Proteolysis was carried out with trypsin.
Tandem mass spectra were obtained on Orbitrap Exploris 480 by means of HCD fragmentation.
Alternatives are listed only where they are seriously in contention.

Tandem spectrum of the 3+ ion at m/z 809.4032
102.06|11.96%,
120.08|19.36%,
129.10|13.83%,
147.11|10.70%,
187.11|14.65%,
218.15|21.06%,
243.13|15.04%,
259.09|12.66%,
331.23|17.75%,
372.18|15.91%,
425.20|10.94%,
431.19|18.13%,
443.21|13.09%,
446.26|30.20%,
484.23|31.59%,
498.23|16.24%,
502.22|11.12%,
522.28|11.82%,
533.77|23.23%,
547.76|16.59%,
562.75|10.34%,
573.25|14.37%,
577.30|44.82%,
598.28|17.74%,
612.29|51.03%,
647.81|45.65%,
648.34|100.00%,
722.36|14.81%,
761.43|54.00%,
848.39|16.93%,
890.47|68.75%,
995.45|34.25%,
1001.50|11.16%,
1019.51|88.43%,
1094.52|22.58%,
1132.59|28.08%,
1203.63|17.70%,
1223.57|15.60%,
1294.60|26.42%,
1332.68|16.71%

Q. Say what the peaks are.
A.
* 147.11 = y1 +K
* 218.15 = y2 +A
* 331.23 = y3 +I
* 446.26 = y4 +D
* 577.30 = y5 +M
* 648.34 = y6 +A
* 761.43 = y7 +I
* 890.47 = y8 +E
* 1019.51 = y9 +E
* 1132.59 = y10 +L
* 1203.63 = y11 +A
* 1332.68 = y12 +E
* 187.11 = b2 +VS
* 502.22 = b5 +EDA
* 573.25 = b6 +A
* 848.39 = b8 +KM[+15.9949]
* 995.45 = b9 +F
* 498.23 = b9++
* 1094.52 = b10 +V
* 547.76 = b10++
* 1223.57 = b11 +E
* 612.29 = b11++
* 1294.60 = b12 +A
* 647.81 = b12++
* 129.10 = y1-H2O
* 1001.50 = y9-H2O
* 243.13 = int LE
* 259.09 = int EE
* 372.18 = int LEE
* 443.21 = int EALE
* 522.28 = int KM[+15.9949]FV
* 102.06 = Imm-E
* 120.08 = Imm-F

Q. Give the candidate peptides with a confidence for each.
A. {"VSEDAAKM[+15.9949]FVEALEEIAMDIAK": "99%"}